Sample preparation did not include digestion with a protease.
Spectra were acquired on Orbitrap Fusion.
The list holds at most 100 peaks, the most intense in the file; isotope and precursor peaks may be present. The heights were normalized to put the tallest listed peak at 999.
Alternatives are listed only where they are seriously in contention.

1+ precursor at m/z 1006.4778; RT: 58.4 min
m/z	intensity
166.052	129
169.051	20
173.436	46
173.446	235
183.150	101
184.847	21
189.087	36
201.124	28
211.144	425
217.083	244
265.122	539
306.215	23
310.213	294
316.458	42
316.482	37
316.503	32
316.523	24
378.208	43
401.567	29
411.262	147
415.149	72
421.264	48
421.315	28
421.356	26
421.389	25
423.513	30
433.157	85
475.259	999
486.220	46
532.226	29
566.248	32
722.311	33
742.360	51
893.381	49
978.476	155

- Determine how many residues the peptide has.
  Its length is 9 residues.

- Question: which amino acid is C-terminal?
  Methionine (M)

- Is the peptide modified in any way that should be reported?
  Yes, the peptide carries oxidation on M9.

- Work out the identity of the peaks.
  166.052 = y1 +M(ox); 265.122 = y2 +V; 378.208 = y3 +L; 475.259 = y4 +P; 217.083 = b2 +SE; 433.157 = b4 +TD; 532.226 = b5 +V; 742.360 = b7 +PL; 201.124 = y2-CH4SO; 411.262 = y4-CH4SO; 415.149 = b4-H2O; 189.087 = a2; 183.150 = int PL-CO; 211.144 = int PL; 310.213 = int VPL

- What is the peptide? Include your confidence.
  SETDVPLVM(ox) (0.99)

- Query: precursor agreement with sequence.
  The deviation from the calculated m/z of 1006.4761 is +1.6 ppm.

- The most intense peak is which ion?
  m/z 475.259 is identified as y4, representing the last 4 residues (PLVM), charge 1+.

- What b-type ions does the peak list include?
  b2, b4, b5 and b7.

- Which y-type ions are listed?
  y1, y2, y3 and y4.